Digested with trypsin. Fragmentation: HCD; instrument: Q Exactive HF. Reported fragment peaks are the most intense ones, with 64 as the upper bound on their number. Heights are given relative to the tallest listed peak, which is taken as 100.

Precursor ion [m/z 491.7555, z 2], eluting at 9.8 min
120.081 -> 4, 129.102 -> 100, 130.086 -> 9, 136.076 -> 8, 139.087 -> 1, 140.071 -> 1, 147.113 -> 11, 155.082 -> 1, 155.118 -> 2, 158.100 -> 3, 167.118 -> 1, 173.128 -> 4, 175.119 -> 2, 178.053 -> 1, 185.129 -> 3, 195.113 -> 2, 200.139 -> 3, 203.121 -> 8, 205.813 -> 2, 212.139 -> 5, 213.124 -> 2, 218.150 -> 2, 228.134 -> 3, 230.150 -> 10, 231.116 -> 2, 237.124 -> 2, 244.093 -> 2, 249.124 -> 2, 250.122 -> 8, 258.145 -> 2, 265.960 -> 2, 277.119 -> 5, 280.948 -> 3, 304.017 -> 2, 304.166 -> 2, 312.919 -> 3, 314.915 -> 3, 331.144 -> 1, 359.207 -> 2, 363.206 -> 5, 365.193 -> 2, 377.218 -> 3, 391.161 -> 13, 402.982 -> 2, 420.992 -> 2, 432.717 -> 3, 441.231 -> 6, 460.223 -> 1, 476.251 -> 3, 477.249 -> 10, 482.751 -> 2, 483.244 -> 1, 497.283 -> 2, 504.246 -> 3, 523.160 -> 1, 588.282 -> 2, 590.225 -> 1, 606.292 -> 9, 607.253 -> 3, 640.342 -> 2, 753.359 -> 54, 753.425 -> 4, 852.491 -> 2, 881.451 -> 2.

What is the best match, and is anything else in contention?
TKFENLCK
P(correct): 0.99
Other contenders: none found

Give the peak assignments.
120.081: Imm-F
129.102: y1-18
130.086: y1-17
147.113: y1
200.139: int(NL-28)
212.139: b2-18
213.124: b2-17
228.134: int(NL)
230.150: b2
244.093: int(EN)
249.124: int(FE-28)
250.122: y2
277.119: int(FE)
331.144: int(NLC)
359.207: b3-18
363.206: y3
377.218: b3
391.161: int(FEN)
432.717: y7-17^2
441.231: y7^2
460.223: y4-17
477.249: y4
482.751: parent-18^2
483.244: parent-17^2
504.246: int(FENL)
588.282: y5-18
606.292: y5
753.359: y6
881.451: y7